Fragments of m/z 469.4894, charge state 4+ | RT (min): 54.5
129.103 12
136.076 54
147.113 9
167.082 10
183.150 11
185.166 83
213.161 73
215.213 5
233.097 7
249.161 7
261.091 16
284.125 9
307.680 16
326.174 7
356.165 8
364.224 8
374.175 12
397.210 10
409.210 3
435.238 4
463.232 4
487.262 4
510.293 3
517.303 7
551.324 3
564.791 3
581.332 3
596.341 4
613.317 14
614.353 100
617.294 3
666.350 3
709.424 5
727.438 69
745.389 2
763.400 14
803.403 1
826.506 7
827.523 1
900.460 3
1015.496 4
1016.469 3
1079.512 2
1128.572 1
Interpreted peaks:
147.113 y1
551.324 y4
666.350 y5
763.400 y6
900.460 y7
1015.496 y8
1128.572 y9
564.791 y9++
613.317 y10++
409.210 y10+++
261.091 b2
374.175 b3
487.262 b4
129.103 y1-H2O
745.389 y6-H2O
356.165 b3-H2O
233.097 a2
326.174 int PID
463.232 int PIDH
617.294 int PDKFE
136.076 imm. Y
ID: EMILYPIDHPDKFEK (secure)
PTMs: none; Molecular formula: C87H131N19O25S; Precursor mass error: +0.0 ppm; Protein: Cell division cycle protein 48 homologue, putative (PF3D7_0619400, C6KT34); Residues: 494-508; Measured neutral mass: 1873.928 Da
Probably mixed in: LVLPGELAK, charge 2, m/z 470.30; its peaks: b2 213.161, y5 517.303, y6 614.353, y7 727.438, y8 826.506

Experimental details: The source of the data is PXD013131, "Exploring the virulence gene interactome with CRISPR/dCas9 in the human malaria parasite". Derived from Plasmodium falciparum 3D7. Sample conditions: strain: 3D7. Proteolysis: trypsin. Mass spectrometer: Q Exactive HF-X. Fragmentation method: HCD.